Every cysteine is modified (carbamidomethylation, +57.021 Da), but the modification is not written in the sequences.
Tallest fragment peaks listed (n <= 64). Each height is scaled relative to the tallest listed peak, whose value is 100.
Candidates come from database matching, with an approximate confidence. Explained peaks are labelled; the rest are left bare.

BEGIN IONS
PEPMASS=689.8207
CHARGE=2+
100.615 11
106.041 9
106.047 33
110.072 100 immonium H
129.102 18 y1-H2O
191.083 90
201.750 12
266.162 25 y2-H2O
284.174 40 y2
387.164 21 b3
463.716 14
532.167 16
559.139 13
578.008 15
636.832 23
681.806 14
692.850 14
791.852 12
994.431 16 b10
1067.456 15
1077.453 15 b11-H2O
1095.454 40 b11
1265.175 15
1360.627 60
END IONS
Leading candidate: RDDVSGSGGYTHK
How sure: probable
PTMs: none | Elemental formula: C56H87N19O22 | Theoretical neutral mass: 1377.6273 Da | Precursor mass error: -0.3 ppm | Matched intensity: 43% | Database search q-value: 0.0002 | From protein: DNA polymerase III subunit alpha (dnaE1, A0ABY3Z8C1) | Neutral mass: 1377.627 Da | Residues whose order the peaks leave open: R1-D3, V4-Y10, H12-K13

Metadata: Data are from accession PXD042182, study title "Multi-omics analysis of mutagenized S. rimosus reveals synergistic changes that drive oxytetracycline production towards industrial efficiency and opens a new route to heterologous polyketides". This sample is of Streptomyces rimosus subsp. rimosus origin. Recorded for this sample: material: cells. The protease used was trypsin. Mass spectrometer used: Q Exactive HF. The software merged each recognised isotope cluster into one peak at charge 1.